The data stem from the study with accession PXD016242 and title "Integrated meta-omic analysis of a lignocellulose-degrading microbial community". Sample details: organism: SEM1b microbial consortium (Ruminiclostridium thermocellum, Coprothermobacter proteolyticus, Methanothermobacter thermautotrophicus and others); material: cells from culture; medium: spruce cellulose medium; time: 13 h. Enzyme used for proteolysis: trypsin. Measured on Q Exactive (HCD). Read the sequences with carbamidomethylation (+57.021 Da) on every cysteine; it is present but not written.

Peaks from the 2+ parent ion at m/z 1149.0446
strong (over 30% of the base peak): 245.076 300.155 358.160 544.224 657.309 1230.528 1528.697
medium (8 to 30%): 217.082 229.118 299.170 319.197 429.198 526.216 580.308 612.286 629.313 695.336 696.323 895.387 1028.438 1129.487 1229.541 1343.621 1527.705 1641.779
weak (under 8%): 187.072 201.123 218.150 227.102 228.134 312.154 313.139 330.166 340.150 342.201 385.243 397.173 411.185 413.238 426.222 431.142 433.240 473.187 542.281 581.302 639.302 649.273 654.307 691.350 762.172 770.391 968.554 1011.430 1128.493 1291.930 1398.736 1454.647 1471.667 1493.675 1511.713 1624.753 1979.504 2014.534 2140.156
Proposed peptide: DEIADIIGQITTNW(diox)DFNTAK (probable)
Molecular formula: C100H153N25O37
Matched intensity: 67%
Bond coverage: 13 of 19
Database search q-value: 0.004
Protein: Periplasmic sugar-binding protein (rbsB, B5Y8T2)
Protein's organism: Coprothermobacter proteolyticus
Precursor neutral mass: 2296.075 Da
Stretches of unproven order: D1-E2, G8-I10, T12-W14, A19-K20
Annotation: {"187.072": "int. AD", "201.123": "y2-17", "217.082": "a2", "218.150": "y2", "229.118": "int. DI", "245.076": "b2", "299.170": "int. IGQ", "300.155": "int. IAD", "319.197": "y3", "330.166": "a3", "340.150": "b3-18", "342.201": "int. DII", "358.160": "b3", "411.185": "b4-18", "413.238": "int. IADI", "429.198": "b4", "433.240": "y4", "526.216": "b5-18", "544.224": "b5", "580.308": "y5", "629.313": "a6", "639.302": "b6-18", "657.309": "b6", "695.336": "y6", "770.391": "b7", "895.387": "y7-18", "1128.493": "y9", "1229.541": "y10", "1527.705": "y13"}